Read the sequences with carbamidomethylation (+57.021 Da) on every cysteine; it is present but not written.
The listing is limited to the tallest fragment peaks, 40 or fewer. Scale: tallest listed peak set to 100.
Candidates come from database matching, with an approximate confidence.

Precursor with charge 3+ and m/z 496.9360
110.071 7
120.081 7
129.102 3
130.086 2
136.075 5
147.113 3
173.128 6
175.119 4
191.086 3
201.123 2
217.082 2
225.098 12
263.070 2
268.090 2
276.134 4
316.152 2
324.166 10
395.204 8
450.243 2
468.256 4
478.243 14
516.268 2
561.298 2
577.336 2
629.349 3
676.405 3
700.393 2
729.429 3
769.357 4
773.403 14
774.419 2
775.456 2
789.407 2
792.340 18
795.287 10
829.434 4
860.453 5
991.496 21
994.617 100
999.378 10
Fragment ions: 110.071: imm H, 175.119: y1, 395.204: y7²⁺, 516.268: b4, 561.298: y5, 629.349: b5, 700.393: b6, 789.407: y7, 829.434: b7, 860.453: y8
Interpretation: HLQHLAEVSAEVR
Estimated confidence: highly likely
Chemical formula: C64H105N21O20 | Monoisotopic mass: 1487.7845 Da | Backbone bonds with an ion: 6 of 12 | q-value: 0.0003 | From protein: Outer kinetochore KNL1 complex subunit ZWINT (ZWINT, O95229) | Species: Homo sapiens | Precursor neutral mass: 1487.786 Da

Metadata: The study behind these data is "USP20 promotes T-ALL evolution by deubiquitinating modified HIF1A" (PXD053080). Sample organism: Homo sapiens. Conditions of this sample: material: cell lysate immunoprecipitate; genotype: USP20-Flag overexpression; treatment: anti-Flag (USP20-Flag) pull-down. Proteolytic enzyme: trypsin. Instrument of acquisition: Orbitrap Exploris 480. Fragment m/z values are singly charged equivalents where a charge could be assigned, and as recorded otherwise.